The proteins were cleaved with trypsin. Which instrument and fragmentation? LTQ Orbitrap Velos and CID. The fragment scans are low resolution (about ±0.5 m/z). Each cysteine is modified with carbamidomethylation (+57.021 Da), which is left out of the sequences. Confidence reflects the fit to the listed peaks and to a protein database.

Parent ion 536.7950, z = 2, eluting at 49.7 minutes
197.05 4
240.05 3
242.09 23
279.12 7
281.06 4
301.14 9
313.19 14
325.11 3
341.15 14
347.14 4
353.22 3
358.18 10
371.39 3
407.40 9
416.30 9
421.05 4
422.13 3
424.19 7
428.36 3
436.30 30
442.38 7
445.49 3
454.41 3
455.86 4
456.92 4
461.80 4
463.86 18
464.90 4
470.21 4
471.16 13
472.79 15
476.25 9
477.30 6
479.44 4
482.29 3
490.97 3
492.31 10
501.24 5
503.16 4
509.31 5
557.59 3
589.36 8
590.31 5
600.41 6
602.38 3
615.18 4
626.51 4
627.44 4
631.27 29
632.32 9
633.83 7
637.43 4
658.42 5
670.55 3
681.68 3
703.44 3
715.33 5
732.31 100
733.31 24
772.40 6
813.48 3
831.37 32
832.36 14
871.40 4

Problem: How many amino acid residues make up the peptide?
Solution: 11 residues in total.

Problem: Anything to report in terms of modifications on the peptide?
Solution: No modifications to list.

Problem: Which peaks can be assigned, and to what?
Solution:
mz,ion
301.14,y3 +GPK
358.18,y4 +G
471.16,y5 +I
631.27,y6 +C
732.31,y7 +T
831.37,y8 +V
416.30,y8++
472.79,y9++ +L
501.24,y10++ +G
242.09,b3 +AGL
341.15,b4 +V
602.38,b6 +TC
772.40,b8 +IG
407.40,y8-H2O++
463.86,y9-H2O++
492.31,y10-H2O++
424.19,b5-H2O
313.19,a4
632.32,y6 13C
733.31,y7 13C
832.36,y8 13C

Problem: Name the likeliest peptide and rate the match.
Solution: AGLVTCIGGPK [almost certain]

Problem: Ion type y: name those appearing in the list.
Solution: y3, y4, y5, y6, y7, y8, y9 and y10.